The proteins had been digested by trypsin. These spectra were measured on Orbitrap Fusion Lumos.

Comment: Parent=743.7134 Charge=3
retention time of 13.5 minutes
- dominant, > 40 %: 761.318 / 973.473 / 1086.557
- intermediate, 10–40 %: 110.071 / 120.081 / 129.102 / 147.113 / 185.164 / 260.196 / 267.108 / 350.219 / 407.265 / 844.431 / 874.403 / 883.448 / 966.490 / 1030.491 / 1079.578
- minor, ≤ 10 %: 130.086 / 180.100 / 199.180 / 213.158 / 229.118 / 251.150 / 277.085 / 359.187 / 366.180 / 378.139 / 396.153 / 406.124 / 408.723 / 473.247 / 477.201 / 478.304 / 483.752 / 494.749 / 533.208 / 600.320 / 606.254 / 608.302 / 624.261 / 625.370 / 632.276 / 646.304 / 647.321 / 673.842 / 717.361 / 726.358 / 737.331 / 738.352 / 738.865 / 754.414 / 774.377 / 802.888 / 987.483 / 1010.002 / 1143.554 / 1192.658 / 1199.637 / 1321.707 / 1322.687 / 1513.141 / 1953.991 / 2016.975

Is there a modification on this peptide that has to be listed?
Yes: oxidation on M11.

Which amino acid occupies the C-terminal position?
That is lysine (K).

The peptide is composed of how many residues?
A total of 18 residues.

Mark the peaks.
y1 +K at 147.11 | y2 +L at 260.20 | y3 +F at 407.27 | y4 +A at 478.30 | y5 +F at 625.37 | y6 +E at 754.41 | y7 +E at 883.45 | y8 +M(ox) at 1030.49 | y16 at 2016.98 | b2 +VL at 213.16 | b3 +H at 350.22 | b5 +EE at 608.30 | b7 +HV at 844.43 | b8 +E at 973.47 | b9 +L at 1086.56 | b10 +L at 1199.64 | b10++ at 600.32 | b11++ +M(ox) at 673.84 | b12++ +E at 738.35 | b13++ +E at 802.89 | y1-H2O at 129.10 | y1-NH3 at 130.09 | y8-CH4SO at 966.49 | y9-CH4SO at 1079.58 | y10-CH4SO at 1192.66 | y11-CH4SO at 1321.71 | a2 at 185.16 | internal-VE at 229.12 | internal-LH at 251.15 | internal-HE at 267.11 | internal-M(ox)E at 277.09 | internal-FAF at 366.18 | internal-HEE-H2O at 378.14 | internal-HEE at 396.15 | internal-EEFA at 477.20 | internal-HEEH at 533.21 | imm. H at 110.07 | imm. F at 120.08

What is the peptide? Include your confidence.
  VLHEEHVELLM(ox)EEFAFLK | firm, 99%